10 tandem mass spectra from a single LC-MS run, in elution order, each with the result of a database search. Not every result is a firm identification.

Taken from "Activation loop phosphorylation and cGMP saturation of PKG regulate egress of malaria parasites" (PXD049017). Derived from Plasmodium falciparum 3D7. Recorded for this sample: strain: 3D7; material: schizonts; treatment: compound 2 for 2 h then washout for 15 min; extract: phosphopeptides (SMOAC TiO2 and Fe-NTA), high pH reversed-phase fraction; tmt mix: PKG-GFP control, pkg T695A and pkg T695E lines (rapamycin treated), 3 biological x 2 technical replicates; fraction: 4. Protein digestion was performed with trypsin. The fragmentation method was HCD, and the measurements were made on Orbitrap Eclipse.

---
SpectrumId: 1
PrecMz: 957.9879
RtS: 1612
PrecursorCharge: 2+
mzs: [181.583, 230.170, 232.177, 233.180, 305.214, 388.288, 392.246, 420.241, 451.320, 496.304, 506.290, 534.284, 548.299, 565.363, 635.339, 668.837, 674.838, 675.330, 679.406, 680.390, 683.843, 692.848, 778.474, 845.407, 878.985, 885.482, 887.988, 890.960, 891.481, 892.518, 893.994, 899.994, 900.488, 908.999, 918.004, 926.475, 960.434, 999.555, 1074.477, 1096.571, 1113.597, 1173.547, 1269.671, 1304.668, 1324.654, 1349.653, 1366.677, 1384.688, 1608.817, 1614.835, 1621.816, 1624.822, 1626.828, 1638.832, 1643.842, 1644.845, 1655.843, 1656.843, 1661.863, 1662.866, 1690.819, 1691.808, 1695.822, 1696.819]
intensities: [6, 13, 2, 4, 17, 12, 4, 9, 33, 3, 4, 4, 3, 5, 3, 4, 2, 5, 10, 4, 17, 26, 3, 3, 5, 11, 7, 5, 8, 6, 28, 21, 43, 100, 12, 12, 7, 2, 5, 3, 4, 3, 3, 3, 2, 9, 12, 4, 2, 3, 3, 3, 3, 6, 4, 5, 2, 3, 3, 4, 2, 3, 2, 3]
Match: [TMTpro]-SS[Phospho]SRNYRNDK[TMTpro] (prob. 0.55); else [TMTpro]-SSS[Phospho]RNYRNDK[TMTpro] (prob. 0.40)
These differ only in where the modification sits.
Explained peaks (first sequence): precursor-H3PO4++ at 909.00; y1 at 451.32; b9-H3PO4++ at 683.84; intact tag at 305.21; b9-H3PO4 at 1366.68; y6 at 1113.60; y3 at 680.39; b1 at 392.25; b3-H3PO4 at 548.30; y6-NH3 at 1096.57; y5 at 999.56

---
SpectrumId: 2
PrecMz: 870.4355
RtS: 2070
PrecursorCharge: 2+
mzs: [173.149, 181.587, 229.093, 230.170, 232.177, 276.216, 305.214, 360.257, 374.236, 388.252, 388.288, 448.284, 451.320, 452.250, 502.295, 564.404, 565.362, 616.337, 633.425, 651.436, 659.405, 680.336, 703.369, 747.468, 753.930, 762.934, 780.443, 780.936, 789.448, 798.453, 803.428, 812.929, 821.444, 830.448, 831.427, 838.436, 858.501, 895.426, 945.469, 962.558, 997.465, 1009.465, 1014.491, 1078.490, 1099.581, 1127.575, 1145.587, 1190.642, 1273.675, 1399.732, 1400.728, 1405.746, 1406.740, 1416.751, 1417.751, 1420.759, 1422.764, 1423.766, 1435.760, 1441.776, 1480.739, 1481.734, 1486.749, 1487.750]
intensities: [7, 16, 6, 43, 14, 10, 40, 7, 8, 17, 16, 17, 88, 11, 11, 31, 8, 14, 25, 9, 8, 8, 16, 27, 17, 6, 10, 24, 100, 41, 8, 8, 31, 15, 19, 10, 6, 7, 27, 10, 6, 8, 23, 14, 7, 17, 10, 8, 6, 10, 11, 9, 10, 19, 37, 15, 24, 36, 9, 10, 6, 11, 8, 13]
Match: [TMTpro]-M[Oxidation]NNSQNS[Phospho]IK[TMTpro] (prob. 0.99)
Explained peaks: y1 at 451.32; intact tag at 305.21; y2 at 564.40; precursor-H3PO4++ at 821.44; b6-CH4SO at 945.47; y4-H3PO4 at 747.47; y3-H3PO4 at 633.43; b5-CH4SO at 831.43; b4-CH4SO at 703.37; b3-CH4SO at 616.34; b7-H3PO4 at 1078.49; b2-CH4SO at 502.30; b1 at 452.25; y6-H3PO4 at 962.56; precursor-CH4SO++ at 838.44; b6 at 1009.47; b3 at 680.34; y8-H3PO4 at 1190.64; y4-H3PO4++ at 374.24; b5 at 895.43

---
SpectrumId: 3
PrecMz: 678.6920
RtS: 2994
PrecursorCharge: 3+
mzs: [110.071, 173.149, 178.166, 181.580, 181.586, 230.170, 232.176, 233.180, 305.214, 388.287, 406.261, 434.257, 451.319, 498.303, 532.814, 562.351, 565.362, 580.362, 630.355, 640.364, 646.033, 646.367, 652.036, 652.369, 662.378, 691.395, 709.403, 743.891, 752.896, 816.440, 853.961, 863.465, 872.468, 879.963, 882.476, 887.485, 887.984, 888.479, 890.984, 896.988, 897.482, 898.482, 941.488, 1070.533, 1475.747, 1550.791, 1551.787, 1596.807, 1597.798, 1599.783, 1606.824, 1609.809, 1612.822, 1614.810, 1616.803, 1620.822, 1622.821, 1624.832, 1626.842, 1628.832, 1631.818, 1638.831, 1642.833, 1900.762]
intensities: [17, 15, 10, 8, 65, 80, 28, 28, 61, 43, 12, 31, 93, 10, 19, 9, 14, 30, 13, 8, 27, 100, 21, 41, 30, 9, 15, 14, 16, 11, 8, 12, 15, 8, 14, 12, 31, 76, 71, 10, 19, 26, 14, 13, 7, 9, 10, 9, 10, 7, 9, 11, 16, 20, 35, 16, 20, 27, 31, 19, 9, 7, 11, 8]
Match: [TMTpro]-EK[TMTpro]ES[Phospho]YEEK[TMTpro] (prob. 0.99)
Explained peaks: y1 at 451.32; intact tag at 305.21; b1 at 434.26; y2 at 580.36; precursor-H3PO4+++ at 646.03; b4-H3PO4++ at 532.81; y3 at 709.40; y4 at 872.47; y5-H3PO4 at 941.49; y6-H3PO4 at 1070.53; a1 at 406.26; b3++ at 498.30; y2-H2O at 562.35; y3-H2O at 691.40

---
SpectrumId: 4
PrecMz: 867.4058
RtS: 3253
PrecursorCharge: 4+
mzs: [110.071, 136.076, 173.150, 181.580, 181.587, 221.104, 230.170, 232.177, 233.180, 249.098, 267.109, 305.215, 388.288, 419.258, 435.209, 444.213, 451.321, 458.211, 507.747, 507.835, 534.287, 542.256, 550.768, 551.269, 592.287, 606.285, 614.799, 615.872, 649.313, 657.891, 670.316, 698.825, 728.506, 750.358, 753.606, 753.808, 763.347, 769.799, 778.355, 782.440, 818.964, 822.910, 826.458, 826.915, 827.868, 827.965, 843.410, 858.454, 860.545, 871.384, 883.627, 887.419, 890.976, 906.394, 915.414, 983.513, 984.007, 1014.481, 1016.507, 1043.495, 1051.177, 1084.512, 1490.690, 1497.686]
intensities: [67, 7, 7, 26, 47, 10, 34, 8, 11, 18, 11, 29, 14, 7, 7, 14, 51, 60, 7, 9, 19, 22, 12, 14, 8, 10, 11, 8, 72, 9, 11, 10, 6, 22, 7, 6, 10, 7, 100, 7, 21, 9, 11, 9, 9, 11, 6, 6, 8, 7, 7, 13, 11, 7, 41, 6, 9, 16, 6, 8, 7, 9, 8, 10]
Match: [TMTpro]-NDDEHVS[Phospho]QQGEESSYM[Oxidation]SEMK[TMTpro]K[TMTpro] (prob. 0.99)
Explained peaks: b4 at 778.36; b3 at 649.31; immonium H at 110.07; b5++ at 458.21; y1 at 451.32; b5 at 915.41; intact tag at 305.22; b7-H3PO4++ at 542.26; a4 at 750.36; b2 at 534.29; EH-H2O internal at 249.10; b6 at 1014.48; a5 at 887.42; b9-H3PO4++ at 670.32; EH internal at 267.11; b8-H3PO4++ at 606.29; b10-H3PO4++ at 698.83; b11-H3PO4++ at 763.35; b12-H3PO4++ at 827.87; y3++ at 507.84; y5++ at 615.87; immonium Y at 136.08; b6++ at 507.75; b1 at 419.26; b13-H3PO4++ at 871.38; y2 at 883.63

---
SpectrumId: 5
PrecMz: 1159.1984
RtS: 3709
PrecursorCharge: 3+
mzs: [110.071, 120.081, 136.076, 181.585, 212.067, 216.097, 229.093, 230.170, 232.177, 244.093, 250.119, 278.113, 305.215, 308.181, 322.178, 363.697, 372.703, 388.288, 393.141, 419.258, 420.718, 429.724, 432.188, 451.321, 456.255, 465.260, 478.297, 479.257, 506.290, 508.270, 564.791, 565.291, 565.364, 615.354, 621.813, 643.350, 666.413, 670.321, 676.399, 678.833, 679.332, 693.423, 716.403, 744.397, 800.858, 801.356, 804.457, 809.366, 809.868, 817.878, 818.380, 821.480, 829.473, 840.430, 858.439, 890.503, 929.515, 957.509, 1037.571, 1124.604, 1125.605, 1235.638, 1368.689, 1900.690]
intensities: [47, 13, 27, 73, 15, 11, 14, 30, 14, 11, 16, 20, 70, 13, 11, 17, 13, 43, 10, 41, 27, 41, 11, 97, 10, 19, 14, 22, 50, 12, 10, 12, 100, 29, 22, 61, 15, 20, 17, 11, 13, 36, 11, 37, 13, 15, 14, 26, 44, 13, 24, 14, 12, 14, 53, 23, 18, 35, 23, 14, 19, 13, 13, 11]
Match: [TMTpro]-NSHTNVGNNNYDVNYDQSFS[Phospho]QQNK[TMTpro] (prob. 0.98)
Explained peaks: y2 at 565.36; y1 at 451.32; intact tag at 305.22; b3 at 643.35; b5 at 858.44; b2 at 506.29; immonium H at 110.07; b12-NH3++ 13C at 809.87; b1 at 419.26; b5++ at 429.72; b4 at 744.40; y3 at 693.42; b6 at 957.51; a3 at 615.35; immonium Y at 136.08; b5-H2O++ at 420.72; b12-NH3++ at 809.37; b12++ 13C at 818.38; y5-H3PO4 at 890.50; y6-H3PO4 at 1037.57; b9++ at 621.81; b6++ at 479.26; NY internal at 278.11; b10-NH3++ at 670.32; y7-H3PO4 13C at 1125.61; a6 at 929.52; b4-H2O++ at 363.70; y3-NH3 at 676.40; NY-CO internal at 250.12; a2 at 478.30; y4-NH3 at 804.46; NN internal at 229.09; y4 at 821.48; b5-H2O at 840.43; y7-H3PO4 at 1124.60; b12++ at 817.88; b4++ at 372.70; immonium F at 120.08; b10++ 13C at 679.33; b8++ 13C at 565.29; b3++ at 322.18; TN internal at 216.10; a4 at 716.40; DQ internal at 244.09; b10++ at 678.83; NYD internal at 393.14; b8++ at 564.79

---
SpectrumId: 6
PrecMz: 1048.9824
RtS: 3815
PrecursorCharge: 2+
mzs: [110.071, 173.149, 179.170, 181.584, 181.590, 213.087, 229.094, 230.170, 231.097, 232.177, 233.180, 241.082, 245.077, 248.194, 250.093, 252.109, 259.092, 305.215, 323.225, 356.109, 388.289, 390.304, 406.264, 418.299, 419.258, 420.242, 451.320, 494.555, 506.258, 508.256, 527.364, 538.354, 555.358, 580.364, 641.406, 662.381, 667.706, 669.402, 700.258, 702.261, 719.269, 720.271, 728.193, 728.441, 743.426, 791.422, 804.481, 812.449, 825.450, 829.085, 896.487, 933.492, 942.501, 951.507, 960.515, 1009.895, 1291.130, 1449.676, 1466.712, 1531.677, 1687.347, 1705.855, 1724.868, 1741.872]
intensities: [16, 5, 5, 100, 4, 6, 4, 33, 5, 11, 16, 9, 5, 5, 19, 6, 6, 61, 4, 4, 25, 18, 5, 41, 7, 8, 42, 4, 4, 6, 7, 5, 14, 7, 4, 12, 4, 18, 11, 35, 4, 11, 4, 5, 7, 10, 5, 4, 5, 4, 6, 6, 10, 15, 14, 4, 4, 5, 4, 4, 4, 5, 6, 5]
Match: [TMTpro]-LHNSS[Phospho]YTS[Phospho]YEK[TMTpro] (prob. 0.30); else [TMTpro]-LHNS[Phospho]SYTS[Phospho]YEK[TMTpro] (prob. 0.25); else [TMTpro]-LHNSSYT[Phospho]S[Phospho]YEK[TMTpro] (prob. 0.15); else [TMTpro]-LHNSSY[Phospho]TS[Phospho]YEK[TMTpro] (prob. 0.10); else another sequence or form (prob. 0.20)
These differ only in where the modification sits.
Explained peaks (first sequence): intact tag at 305.22; y1 at 451.32; b1 at 418.30; a1 at 390.30; b3 at 669.40; immonium H at 110.07; b2 at 555.36; y3 at 743.43; y2 at 580.36; a2 at 527.36; b5-H3PO4 at 825.45; a3 at 641.41; y4-H3PO4 at 812.45

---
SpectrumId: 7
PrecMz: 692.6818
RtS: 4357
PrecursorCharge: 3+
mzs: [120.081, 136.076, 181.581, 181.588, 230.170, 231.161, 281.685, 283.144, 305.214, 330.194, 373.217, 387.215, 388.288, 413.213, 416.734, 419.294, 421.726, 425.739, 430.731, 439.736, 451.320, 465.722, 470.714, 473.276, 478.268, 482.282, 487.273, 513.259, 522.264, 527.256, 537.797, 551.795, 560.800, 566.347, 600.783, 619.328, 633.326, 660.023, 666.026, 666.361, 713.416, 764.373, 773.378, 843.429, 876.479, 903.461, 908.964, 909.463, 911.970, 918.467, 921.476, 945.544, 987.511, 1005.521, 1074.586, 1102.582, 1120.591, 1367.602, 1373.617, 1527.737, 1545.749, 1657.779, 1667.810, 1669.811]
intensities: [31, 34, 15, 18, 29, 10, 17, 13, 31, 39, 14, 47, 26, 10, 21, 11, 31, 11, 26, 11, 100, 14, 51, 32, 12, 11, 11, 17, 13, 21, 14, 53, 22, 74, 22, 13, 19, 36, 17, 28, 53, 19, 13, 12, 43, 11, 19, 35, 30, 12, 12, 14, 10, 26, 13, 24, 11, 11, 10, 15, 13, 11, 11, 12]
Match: [TMTpro]-RES[Phospho]NSIEYFDK[TMTpro] (prob. 0.99)
Explained peaks: y1 at 451.32; y2 at 566.35; y3 at 713.42; b7-H3PO4++ at 551.80; b5-H2O++ at 470.71; b4-H3PO4++ at 387.22; y4 at 876.48; b3-H3PO4++ at 330.19; precursor-H3PO4+++ at 660.02; immonium Y at 136.08; immonium F at 120.08; intact tag at 305.21; y5 at 1005.52; b5-H3PO4++ at 430.73; b7-H3PO4 at 1102.58; b7++ at 600.78; b6-H2O++ at 527.26; b10-H3PO4++ at 764.37; b8-H3PO4++ at 633.33; b10-H3PO4 at 1527.74; b6-H3PO4++ at 487.27; b1++ at 231.16; y5-H2O at 987.51

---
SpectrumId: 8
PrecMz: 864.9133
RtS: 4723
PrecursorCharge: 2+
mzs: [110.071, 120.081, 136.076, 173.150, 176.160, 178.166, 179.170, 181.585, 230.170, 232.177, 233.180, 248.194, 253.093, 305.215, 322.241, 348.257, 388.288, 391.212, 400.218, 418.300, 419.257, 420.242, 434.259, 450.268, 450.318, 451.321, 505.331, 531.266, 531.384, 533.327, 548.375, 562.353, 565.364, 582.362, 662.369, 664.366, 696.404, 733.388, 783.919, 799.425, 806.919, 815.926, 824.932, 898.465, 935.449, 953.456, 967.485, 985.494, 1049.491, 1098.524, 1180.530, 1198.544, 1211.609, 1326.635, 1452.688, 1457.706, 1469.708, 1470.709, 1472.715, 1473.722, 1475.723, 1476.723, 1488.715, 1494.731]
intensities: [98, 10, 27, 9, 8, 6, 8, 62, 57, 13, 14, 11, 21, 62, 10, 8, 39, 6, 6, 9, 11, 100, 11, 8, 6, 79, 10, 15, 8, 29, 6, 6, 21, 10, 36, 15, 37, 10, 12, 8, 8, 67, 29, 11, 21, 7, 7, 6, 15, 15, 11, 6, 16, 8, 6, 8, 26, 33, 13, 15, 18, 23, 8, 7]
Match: [TMTpro]-DIMS[Phospho]SDNMK[TMTpro] (prob. 0.95)
Explained peaks: b1 at 420.24; y1 at 451.32; precursor-H3PO4++ at 815.93; intact tag at 305.22; y3 at 696.40; b2 at 533.33; b6-H3PO4 at 935.45; y8-H3PO4 at 1211.61; b3 at 664.37; y7-H3PO4 at 1098.52; b7-H3PO4 at 1049.49; y5 at 898.47; b8-H3PO4 at 1180.53; b4-H3PO4 at 733.39; y2 at 582.36; a2 at 505.33; y6-H3PO4 at 967.49

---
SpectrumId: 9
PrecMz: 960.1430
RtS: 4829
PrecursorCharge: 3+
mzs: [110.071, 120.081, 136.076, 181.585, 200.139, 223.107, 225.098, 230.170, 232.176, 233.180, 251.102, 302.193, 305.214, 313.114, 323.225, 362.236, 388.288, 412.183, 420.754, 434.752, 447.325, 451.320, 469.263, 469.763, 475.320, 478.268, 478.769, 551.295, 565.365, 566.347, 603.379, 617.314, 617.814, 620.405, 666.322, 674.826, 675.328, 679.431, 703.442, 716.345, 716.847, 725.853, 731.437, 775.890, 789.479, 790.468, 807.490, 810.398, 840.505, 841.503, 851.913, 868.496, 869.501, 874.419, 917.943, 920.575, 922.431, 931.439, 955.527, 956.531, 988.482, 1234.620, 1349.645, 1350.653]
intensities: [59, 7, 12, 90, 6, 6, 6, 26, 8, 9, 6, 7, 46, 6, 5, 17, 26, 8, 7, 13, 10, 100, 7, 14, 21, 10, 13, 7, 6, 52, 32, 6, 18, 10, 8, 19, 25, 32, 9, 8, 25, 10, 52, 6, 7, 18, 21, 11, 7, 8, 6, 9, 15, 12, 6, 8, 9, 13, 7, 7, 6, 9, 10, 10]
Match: [TMTpro]-GIQQHSYDDT[Phospho]VSENIQLDK[TMTpro] (prob. 0.85); else [TMTpro]-GIQQHSYDDTVS[Phospho]ENIQLDK[TMTpro] (prob. 0.10)
These differ only in where the modification sits.
Explained peaks (first sequence): y1 at 451.32; immonium H at 110.07; y2 at 566.35; b4 at 731.44; intact tag at 305.21; b3 at 603.38; y3 at 679.43; b9++ 13C at 675.33; b2 at 475.32; y4 at 807.49; b9++ at 674.83; y4-NH3 at 790.47; b1 at 362.24; b5++ at 434.75; immonium Y at 136.08; b6++ at 478.27; a2 at 447.33; a4 at 703.44; b5 at 868.50; y5 at 920.58; b10-H3PO4++ at 716.35; b6 13C at 956.53; y4-H2O at 789.48; b6 at 955.53; b6-H2O++ at 469.26; a5 at 840.51; HS internal at 225.10; SY-CO internal at 223.11; b8++ at 617.31; SY internal at 251.10

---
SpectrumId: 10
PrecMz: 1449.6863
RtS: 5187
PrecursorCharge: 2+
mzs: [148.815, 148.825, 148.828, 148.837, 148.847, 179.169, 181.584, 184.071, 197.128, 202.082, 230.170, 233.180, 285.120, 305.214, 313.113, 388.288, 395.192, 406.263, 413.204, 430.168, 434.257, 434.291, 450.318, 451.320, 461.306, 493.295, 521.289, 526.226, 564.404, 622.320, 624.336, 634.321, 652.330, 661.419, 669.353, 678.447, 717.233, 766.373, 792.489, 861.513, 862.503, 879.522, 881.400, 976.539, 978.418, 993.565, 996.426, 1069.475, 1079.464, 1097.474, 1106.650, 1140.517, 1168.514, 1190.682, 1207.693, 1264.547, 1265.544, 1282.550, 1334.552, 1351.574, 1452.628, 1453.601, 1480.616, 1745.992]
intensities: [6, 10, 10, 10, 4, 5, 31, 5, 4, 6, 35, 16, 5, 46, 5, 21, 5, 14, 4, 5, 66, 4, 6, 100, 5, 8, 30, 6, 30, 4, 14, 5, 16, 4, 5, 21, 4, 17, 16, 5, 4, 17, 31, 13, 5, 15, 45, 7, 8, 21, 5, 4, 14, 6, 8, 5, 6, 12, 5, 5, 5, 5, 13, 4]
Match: [TMTpro]-ESMNDDTANS[Phospho]EITLNSNNIK[TMTpro] (prob. 0.98)
Explained peaks: y1 at 451.32; b1 at 434.26; intact tag at 305.21; b6 at 996.43; b5 at 881.40; b2 at 521.29; y2 at 564.40; y3 at 678.45; b7 at 1097.47; y5 at 879.52; b4 at 766.37; b3 at 652.33; y4 at 792.49; y6 at 993.57; b8 at 1168.51; a1 at 406.26; a3 at 624.34; b11-H3PO4 at 1480.62; y6-NH3 at 976.54; b9 at 1282.55; y8 at 1207.69; a2 at 493.30; b7-H2O at 1079.46; a7 at 1069.48; NS internal at 202.08; b9-H2O 13C at 1265.54; NS-H2O internal at 184.07; b3-H2O at 634.32; b10-H3PO4 at 1351.57; y5-H2O at 861.51; y7 at 1106.65; b9-H2O at 1264.55; b6-H2O at 978.42; NSNN internal at 430.17; y3-NH3 at 661.42; a8 at 1140.52; y5-NH3 at 862.50; y1-NH3 at 434.29